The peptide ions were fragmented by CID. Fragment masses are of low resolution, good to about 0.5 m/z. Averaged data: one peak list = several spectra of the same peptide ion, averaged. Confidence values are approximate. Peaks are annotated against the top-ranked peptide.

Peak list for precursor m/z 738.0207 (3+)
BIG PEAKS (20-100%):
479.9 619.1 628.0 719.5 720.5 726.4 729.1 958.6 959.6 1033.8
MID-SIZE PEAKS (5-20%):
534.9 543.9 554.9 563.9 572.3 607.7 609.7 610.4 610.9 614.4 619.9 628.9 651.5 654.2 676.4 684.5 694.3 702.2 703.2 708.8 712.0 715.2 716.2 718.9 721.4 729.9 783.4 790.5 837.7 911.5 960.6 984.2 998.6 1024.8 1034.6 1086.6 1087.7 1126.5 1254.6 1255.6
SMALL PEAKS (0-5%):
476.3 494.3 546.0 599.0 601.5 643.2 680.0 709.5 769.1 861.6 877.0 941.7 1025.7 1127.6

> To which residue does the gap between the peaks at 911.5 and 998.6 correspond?
The distance between the peaks is 87.1, which fits the residue mass of serine (S), 87.0.

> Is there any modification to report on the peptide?
Nope.

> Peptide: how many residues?
Residue count: 20.

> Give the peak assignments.
479.9: y9^2
534.9: y10-18^2
543.9: y10^2
554.9: b10-18^2
563.9: b10^2
619.1: b11-18^2
628.0: b11^2
651.5: y12^2
654.2: b6
676.4: y6 or b12^2
712.0: b13^2
769.1: b14^2
783.4: b7
790.5: y7
837.7: y15^2
861.6: y8
877.0: b16^2
911.5: b8
958.6: y9
959.6: y9 iso1
984.2: b18^2
998.6: b9
1024.8: b19-18^2
1033.8: b19^2
1086.6: y10
1087.7: y10 iso1
1126.5: b10
1127.6: b10 iso1
1254.6: b11
1255.6: b11 iso1

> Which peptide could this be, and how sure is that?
{"SHNSIDEQSQQPANTDTLVK": "high, 99%"}

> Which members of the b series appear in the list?
b6, b7, b8, b9, b10, b11, b13, b14, b16, b18 and b19.

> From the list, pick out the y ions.
y7, y8, y9, y10, y12 and y15.

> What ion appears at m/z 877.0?
Ion: b16^2. m/z: 877.0. Corresponds to the first 16 residues (SHNSIDEQSQQPANTD), charge 2+.